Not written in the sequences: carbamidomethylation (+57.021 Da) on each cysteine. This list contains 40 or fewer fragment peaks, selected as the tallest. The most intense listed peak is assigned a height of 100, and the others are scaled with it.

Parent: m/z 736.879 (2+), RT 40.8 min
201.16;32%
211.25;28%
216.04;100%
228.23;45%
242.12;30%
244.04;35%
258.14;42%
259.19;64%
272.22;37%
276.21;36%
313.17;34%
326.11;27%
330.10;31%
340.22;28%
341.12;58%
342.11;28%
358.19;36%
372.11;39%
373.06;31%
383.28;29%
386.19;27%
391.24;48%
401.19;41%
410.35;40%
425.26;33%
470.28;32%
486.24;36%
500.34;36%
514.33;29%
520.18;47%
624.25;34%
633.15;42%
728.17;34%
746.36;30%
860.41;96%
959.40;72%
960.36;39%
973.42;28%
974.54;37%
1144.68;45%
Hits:
#1 AAEEIVGAVIEDEK - 99%
Calculated mass: 1471.7406 Da
Backbone bonds with an ion: 8 of 13
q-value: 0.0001
Protein: Uncharacterized phosphotransferase YvkC (yvkC, O34796)
Location: 707-720
Taxon: Bacillus subtilis
Matched peaks: {"244.04": "a3", "272.22": "b3", "276.21": "y2", "383.28": "b4-H2O", "391.24": "y3", "401.19": "b4", "514.33": "b5", "520.18": "y4", "633.15": "y5", "728.17": "prec-H2O++", "860.41": "y8", "959.40": "y9", "960.36": "y9 13C"}

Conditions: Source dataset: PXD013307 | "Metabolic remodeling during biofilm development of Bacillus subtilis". This one is from Bacillus subtilis subsp. subtilis NCIB 3610 = ATCC 6051 = DSM 10. Enzyme used for proteolysis: trypsin. Note that fragmentation was by HCD. The fragment scans are low resolution (about ±0.5 m/z).